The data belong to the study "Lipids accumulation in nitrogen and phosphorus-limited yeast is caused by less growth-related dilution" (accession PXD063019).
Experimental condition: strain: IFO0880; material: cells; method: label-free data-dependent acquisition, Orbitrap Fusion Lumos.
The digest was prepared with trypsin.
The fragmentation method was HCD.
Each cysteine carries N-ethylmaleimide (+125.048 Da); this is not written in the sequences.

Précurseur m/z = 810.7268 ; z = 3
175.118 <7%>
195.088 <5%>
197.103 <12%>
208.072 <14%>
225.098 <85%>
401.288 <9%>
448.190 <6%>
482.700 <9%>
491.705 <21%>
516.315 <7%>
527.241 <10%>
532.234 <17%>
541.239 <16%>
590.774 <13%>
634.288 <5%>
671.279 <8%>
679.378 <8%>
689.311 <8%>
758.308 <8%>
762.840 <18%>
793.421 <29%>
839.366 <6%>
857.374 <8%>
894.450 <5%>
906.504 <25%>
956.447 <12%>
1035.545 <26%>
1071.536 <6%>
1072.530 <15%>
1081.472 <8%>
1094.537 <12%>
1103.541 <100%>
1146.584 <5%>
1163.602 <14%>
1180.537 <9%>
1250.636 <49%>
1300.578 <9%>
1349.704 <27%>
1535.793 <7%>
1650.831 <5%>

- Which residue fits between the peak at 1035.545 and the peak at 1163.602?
  Observed 128.057, residue mass 128.059, matched to glutamine (Q).

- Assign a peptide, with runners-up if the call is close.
  SHPSYAHDSVVSQEINYDLIR
Match confidence: 0.99

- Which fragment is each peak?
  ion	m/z
y1	175.118
y3	401.288
y4	516.315
y5	679.378
y6	793.421
y7	906.504
y8	1035.545
y9	1163.602
y10	1250.636
y11	1349.704
y13	1535.793
y14	1650.831
y15²⁺	894.450
y19²⁺	1103.541
b2	225.098
b8²⁺	448.190
b9²⁺	491.705
b10	1081.472
b10²⁺	541.239
b11	1180.537
b11²⁺	590.774
b12²⁺	634.288
b14²⁺	762.840
y9-NH3	1146.584
y19-H2O²⁺	1094.537
b9-H2O²⁺	482.700
b10-H2O²⁺	532.234
b13-H2O²⁺	689.311
a2	197.103
internal PSYAHD	671.279